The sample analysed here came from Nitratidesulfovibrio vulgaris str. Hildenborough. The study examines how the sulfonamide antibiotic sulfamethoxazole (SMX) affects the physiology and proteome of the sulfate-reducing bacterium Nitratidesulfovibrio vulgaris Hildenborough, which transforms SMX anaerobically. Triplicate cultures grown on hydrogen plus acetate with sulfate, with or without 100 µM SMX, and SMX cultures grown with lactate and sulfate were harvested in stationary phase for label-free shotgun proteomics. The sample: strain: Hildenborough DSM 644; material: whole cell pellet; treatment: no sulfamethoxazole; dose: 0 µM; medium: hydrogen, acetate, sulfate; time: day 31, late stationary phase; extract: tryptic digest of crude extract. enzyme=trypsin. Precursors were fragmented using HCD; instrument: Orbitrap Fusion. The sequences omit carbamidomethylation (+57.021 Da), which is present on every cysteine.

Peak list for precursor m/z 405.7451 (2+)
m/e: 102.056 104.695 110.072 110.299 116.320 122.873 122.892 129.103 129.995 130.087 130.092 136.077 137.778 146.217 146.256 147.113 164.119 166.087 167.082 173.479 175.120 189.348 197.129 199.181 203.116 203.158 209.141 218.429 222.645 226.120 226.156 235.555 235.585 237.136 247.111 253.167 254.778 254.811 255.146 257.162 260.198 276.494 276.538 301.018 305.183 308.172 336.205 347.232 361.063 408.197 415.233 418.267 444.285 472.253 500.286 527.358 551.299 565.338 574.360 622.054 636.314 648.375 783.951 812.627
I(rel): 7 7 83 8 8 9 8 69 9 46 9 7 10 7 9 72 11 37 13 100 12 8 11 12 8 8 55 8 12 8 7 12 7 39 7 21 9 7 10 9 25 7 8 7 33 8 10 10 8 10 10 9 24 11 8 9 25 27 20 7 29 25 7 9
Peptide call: HVAATALK
Confidence: 98%
PTMs: none
Mass error: -0.4 ppm
Explained intensity: 39%
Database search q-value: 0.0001
Source protein: Snf2 family protein (DVU_2085, Q72AB2)
Position in protein: 77-84
Neutral mass: 809.476 Da
Residues the ladder does not order: H1-V2, A4-A6
Marked peaks: {"y1": 147.113, "y2": 260.198, "y6": 574.360, "b2": 237.136, "b3": 308.172, "b6": 551.299, "y1-H2O": 129.103, "y1-NH3": 130.087, "a2": 209.141, "immonium H": 110.072}